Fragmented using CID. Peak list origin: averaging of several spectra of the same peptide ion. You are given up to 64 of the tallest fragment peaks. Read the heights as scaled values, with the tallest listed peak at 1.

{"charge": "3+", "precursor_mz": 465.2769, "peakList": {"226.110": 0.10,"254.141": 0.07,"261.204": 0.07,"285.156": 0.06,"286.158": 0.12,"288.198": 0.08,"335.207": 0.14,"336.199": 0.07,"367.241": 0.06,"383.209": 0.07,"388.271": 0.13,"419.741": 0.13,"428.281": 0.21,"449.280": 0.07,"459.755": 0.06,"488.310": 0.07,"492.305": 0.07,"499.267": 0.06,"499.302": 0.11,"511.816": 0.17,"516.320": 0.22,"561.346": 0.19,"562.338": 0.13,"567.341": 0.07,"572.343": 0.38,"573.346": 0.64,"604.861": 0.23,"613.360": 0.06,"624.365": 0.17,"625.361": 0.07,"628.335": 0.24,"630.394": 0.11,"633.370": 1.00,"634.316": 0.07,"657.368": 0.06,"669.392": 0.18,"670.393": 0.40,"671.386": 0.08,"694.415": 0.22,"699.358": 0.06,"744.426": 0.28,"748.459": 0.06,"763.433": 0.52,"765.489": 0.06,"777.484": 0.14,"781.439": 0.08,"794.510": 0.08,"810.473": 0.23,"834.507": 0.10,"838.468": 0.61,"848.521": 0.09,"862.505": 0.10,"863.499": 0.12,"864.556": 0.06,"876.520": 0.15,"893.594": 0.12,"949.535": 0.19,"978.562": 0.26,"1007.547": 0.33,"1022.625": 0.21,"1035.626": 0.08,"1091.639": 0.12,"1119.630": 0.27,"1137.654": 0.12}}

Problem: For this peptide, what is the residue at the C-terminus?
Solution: Residue: lysine (K).

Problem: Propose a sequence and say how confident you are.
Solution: GAGSVEVRPLPALK 99%

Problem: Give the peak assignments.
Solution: 633.370 y12++; 604.861 y11++; 1022.625 y9; 428.281 y4; 561.346 y10++; 624.365 b13++; 511.816 y9++; 777.484 y7-NH3; 893.594 y8; 794.510 y7; 492.305 int(PLPAL); 367.241 int(RPL)